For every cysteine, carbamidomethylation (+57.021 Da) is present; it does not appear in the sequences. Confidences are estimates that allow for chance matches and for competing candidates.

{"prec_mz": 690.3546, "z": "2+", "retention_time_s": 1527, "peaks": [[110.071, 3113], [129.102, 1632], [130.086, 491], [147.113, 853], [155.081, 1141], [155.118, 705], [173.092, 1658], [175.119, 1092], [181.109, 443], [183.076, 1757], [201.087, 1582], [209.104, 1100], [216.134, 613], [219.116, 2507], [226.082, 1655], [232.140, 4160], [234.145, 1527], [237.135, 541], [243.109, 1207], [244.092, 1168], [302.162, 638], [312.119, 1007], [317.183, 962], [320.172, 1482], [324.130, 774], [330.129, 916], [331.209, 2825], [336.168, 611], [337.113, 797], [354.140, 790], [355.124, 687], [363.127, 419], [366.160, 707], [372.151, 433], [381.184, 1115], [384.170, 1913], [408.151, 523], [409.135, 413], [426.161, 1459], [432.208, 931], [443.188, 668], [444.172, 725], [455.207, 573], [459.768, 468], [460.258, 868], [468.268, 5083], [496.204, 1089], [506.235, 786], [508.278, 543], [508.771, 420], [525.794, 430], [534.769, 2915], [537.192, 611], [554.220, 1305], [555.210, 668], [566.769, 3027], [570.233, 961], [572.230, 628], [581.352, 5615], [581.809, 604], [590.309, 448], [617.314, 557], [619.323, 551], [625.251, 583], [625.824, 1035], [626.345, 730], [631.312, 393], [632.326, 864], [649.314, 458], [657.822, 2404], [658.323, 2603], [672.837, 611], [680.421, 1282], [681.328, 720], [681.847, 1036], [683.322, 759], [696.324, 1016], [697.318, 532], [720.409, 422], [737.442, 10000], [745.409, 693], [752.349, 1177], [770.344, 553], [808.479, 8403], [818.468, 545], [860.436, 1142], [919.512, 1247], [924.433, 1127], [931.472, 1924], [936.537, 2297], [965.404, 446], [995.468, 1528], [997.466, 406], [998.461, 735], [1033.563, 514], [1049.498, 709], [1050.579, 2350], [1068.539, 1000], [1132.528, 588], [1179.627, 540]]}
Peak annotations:
175.119: y1
232.140: y2
331.209: y3
468.268: y4
581.352: y5
680.421: y6
737.442: y7
808.479: y8
936.537: y9
1050.579: y10
525.794: y10²⁺
1179.627: y11
590.309: y11²⁺
201.087: b2
330.129: b3
444.172: b4
572.230: b5
1049.498: b10
720.409: y7-NH3
919.512: y9-NH3
460.258: y9-NH3²⁺
1033.563: y10-NH3
617.314: y12-NH3²⁺
183.076: b2-H2O
312.119: b3-H2O
426.161: b4-H2O
554.220: b5-H2O
555.210: b5-NH3
625.251: b6-H2O
173.092: a2
681.847: precursor-NH3²⁺
226.082: internal-EN-H2O
237.135: internal-HV
243.109: internal-NQ
244.092: internal-EN
354.140: internal-ENQ-H2O
372.151: internal-ENQ
443.188: internal-AENQ
110.071: imm(H)
Proposed peptides:
  EAENQAGVLHVGR, probability 99%
Formula: C57H94N20O20
Precursor mass error: -0.5 ppm
Share of listed intensity explained: 55%
Backbone bonds with an ion: 11 of 12
Residues whose order the peaks leave open: E1-A2

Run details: Sample conditions: run type: standard. Ion dissociation was performed by HCD. These are synthetic peptides, not a digest.